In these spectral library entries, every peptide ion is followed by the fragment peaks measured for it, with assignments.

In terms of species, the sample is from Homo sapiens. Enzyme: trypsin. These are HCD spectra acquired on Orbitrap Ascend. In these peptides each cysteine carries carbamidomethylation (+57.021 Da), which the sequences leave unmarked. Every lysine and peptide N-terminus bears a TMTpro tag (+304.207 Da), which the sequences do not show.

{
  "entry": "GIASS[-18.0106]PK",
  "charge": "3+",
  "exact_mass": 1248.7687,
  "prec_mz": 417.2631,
  "mzs": [139.086, 151.050, 153.066, 157.097, 167.081, 216.123, 222.124, 230.170, 250.118, 250.679, 273.682, 274.690, 280.690, 305.214, 309.201, 336.704, 342.206, 362.236, 362.272, 364.225, 364.716, 377.725, 378.267, 388.252, 388.287, 405.259, 406.262, 411.588, 451.320, 461.304, 477.335, 487.320, 505.331, 522.357, 548.373, 617.395, 633.389, 645.389, 700.432, 728.426],
  "intensities": [132, 42, 57, 81, 143, 55, 47, 74, 540, 38, 58, 150, 51, 241, 80, 33, 34, 128, 45, 67, 104, 52, 122, 171, 148, 35, 999, 34, 674, 106, 139, 116, 409, 40, 182, 50, 99, 61, 42, 189],
  "assignment": ["", "", "", "", "", "", "", "", "", "", "", "y2++", "", "whole tag", "y3++", "", "", "b1", "", "", "", "", "", "", "", "", "", "parent-NH3+++", "y1", "", "", "", "", "", "y2", "y3", "b4", "", "", ""]
}
Conf.: 90%

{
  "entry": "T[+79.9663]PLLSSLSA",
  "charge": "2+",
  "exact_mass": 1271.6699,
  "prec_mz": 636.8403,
  "mzs": [159.076, 173.128, 177.087, 183.112, 201.123, 229.158, 252.134, 270.144, 272.160, 285.700, 288.155, 334.688, 348.686, 375.187, 388.251, 390.750, 405.228, 441.314, 448.744, 485.304, 486.228, 570.392, 598.388, 668.370, 683.477, 696.364, 711.471, 780.492, 781.453, 798.503, 809.448, 849.514, 867.524, 878.469, 885.535, 947.491, 965.501, 980.608, 983.511, 1078.585],
  "intensities": [55, 119, 246, 33, 147, 61, 69, 137, 33, 212, 69, 413, 133, 42, 582, 41, 118, 30, 48, 85, 160, 37, 164, 119, 37, 999, 110, 60, 50, 47, 214, 59, 128, 93, 56, 204, 198, 31, 29, 29],
  "assignment": ["y2-H2O", "internal LS-CO", "y2", "internal LS-H2O", "internal LS", "", "", "internal LSS-H2O", "y3-H2O", "", "internal LSS", "", "", "internal SSLS", "", "", "", "", "", "b2-H3PO4", "b1", "", "b3-H3PO4", "a3", "", "b3", "b4-H3PO4", "", "a4", "b5-H3PO4", "b4", "", "", "b5-H2O", "b6-H3PO4", "", "b6-H2O", "", "b6", "b7-H2O"]
}
Conf.: 99%